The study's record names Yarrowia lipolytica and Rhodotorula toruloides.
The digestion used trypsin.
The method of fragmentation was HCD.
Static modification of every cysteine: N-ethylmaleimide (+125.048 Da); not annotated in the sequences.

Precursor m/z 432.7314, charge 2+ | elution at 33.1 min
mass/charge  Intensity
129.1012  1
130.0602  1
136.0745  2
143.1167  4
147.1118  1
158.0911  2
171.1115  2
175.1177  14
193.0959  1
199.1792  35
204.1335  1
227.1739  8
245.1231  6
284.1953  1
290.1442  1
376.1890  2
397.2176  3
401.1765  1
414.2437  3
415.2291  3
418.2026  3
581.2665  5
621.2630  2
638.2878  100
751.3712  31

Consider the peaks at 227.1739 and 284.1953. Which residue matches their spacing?
Observed 57.0214, residue mass 57.0215, matched to glycine (G).

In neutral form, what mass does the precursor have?
M = (m/z − 1.00728) × 2 = 863.448 Da.

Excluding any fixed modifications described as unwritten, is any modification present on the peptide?
Nope.

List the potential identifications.
ILGYQDR, probability 0.99

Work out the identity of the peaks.
175.1177 [y1]; 290.1442 [y2]; 418.2026 [y3]; 581.2665 [y4]; 638.2878 [y5]; 751.3712 [y6]; 376.1890 [y6^2]; 227.1739 [b2]; 284.1953 [b3]; 158.0911 [y1-17]; 401.1765 [y3-17]; 621.2630 [y5-17]; 199.1792 [a2]; 143.1167 [int LG-28]; 171.1115 [int LG]; 136.0745 [imm(Y)]